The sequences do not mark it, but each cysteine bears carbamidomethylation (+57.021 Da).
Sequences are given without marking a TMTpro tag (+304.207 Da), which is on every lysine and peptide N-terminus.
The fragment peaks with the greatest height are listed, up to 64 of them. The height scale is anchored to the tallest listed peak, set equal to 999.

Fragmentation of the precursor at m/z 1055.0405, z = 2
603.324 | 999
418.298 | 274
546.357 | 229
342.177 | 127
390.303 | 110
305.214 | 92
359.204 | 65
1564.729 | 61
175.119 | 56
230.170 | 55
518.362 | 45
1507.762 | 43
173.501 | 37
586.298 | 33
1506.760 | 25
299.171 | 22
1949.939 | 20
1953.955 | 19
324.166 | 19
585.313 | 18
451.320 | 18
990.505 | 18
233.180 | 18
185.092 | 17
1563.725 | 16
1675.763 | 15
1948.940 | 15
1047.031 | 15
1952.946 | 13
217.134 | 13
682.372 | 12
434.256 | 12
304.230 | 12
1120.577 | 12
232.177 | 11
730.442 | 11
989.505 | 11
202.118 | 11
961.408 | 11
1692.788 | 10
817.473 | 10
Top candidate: LQPSSSSETGLDPFPSR, secure
Mods: only the fixed ones; Theoretical neutral mass: 2108.0711 Da; Precursor mass error: -2.2 ppm; Precursor neutral mass: 2108.066 Da; Order not shown by the fragments: P3-S4, S6-E8, T9-D12, P13-F14, P15-S16
Annotated peaks: 175.119 [y1], 185.092 [int PS], 305.214 [tag ion], 342.177 [y3-NH3], 359.204 [y3], 390.303 [a1], 418.298 [b1], 518.362 [a2], 546.357 [b2], 585.313 [y5-H2O], 586.298 [y5-NH3], 603.324 [y5], 730.442 [b4], 817.473 [b5], 989.505 [y9], 1120.577 [b8], 1506.760 [b12], 1507.762 [b12 isotope], 1563.725 [y15]

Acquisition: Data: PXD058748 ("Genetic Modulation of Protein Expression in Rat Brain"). Biological source: Rattus norvegicus. Recorded for this sample: material: whole brain. The proteins underwent trypsin digestion. Spectra from Orbitrap Fusion, fragmentation method HCD.